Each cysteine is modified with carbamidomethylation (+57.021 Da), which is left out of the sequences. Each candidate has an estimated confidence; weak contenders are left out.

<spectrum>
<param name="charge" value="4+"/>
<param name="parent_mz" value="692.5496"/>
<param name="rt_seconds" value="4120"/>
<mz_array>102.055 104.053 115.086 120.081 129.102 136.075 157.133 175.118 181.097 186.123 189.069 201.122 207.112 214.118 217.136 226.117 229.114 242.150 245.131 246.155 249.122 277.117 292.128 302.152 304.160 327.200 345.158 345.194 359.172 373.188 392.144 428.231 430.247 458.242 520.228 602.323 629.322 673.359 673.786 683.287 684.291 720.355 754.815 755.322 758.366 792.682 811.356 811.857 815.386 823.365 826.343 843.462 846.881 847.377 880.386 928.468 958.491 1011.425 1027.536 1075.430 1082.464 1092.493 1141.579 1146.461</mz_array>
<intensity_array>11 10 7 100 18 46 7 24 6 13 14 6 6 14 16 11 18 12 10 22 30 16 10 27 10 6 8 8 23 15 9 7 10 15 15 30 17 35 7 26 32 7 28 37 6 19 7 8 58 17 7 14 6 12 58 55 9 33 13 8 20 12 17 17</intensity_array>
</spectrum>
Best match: FEDPRDAEDAIYGRNGYDYGQCR
Est. probability: 0.90
Formula: C117H167N35O42S
Bonds covered: 8 of 22
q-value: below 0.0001
Source protein: Serine/arginine-rich splicing factor 9 (SRSF9, Q13242)
Organism: Homo sapiens
Interpreted peaks:
175.118,y1
520.228,y4
683.287,y5
754.815,y12²⁺
811.356,y13²⁺
846.881,y14²⁺
792.682,y20³⁺
277.117,b2
392.144,b3
1075.430,b9
1146.461,b10
249.122,a2
684.291,int(PRDAED)
102.055,Imm-E
120.081,Imm-F
136.075,Imm-Y
755.322,y12²⁺ isotope
811.857,y13²⁺ isotope
847.377,y14²⁺ isotope
Another precursor seems to contribute: IMNVIGEPIDER, charge 2, m/z 693.36; its peaks: b2 245.131, y2 304.160, b3 359.172, b4 458.242, y5 629.322, y6 758.366, y7 815.386, y8 928.468, y9 1027.536, y10 1141.579

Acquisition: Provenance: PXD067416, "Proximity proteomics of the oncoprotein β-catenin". Sampled organism(s): Homo sapiens. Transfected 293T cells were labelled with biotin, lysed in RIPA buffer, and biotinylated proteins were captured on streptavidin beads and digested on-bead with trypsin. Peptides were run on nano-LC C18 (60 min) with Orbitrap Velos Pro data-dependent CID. Experimental condition: strain: HEK293T; material: cells, streptavidin pull-down of biotinylated proteins; treatment: biotin; dose: 500 µM biotin; time: 3 h biotin labelling; medium: DMEM with 10% fetal bovine serum. Proteins were cut into peptides with trypsin. Instrument: LTQ Orbitrap Velos (fragmentation by HCD).